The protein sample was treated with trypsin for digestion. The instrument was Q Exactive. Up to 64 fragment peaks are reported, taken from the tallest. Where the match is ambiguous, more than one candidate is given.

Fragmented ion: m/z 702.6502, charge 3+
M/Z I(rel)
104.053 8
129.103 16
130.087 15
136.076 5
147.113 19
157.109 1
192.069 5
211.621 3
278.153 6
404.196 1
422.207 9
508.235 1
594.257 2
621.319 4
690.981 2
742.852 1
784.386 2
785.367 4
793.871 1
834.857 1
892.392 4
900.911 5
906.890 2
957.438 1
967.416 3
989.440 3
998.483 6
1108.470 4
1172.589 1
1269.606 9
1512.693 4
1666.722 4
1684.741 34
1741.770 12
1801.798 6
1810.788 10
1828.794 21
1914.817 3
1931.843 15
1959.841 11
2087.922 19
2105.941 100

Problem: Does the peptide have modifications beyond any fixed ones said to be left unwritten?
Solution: Yes. To report: deamidation on N14.

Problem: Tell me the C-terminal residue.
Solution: The residue is lysine (K).

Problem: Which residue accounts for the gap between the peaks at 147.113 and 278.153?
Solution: Spacing 131.040 -> methionine (M), residue mass 131.040.

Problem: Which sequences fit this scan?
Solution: RYGMIYVDRDNEGN(deam)GSMK
Conf.: high, 99%

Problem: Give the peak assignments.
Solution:
| m/z | ion |
|---|---|
| 2105.941 | precursor+ |
| 1684.741 | b14+ |
| 1828.794 | b16+ |
| 147.113 | y1+ |
| 129.103 | y1-H2O+ |
| 1931.843 | y17-H2O+ |
| 130.087 | y1-NH3+ |
| 1741.770 | b15+ |
| 1959.841 | b17+ |
| 1810.788 | b16-H2O+ |
| 1269.606 | b10+ |
| 422.207 | y4+ |
| 104.053 | Imm-M |
| 998.483 | b8+ |
| 278.153 | y2+ |
| 136.076 | Imm-Y |
| 1108.470 | y10+ |
| 1666.722 | b14-H2O+ |
| 621.319 | b5+ |
| 1512.693 | b12+ |
| 785.367 | b13++ |
| 784.386 | b6+ |
| 594.257 | y6+ |
| 508.235 | b4+ |
| 404.196 | y4-H2O+ |

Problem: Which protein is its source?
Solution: Aryl-phospho-beta-D-glucosidase BglA (bglA, P42973), residues 441 to 458.

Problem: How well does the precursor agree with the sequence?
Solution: The error is -0.9 ppm relative to the theoretical m/z of 702.6508.

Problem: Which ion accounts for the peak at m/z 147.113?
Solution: At m/z 147.113 the ion is y1+, which denotes the last residue (K), charge 1+.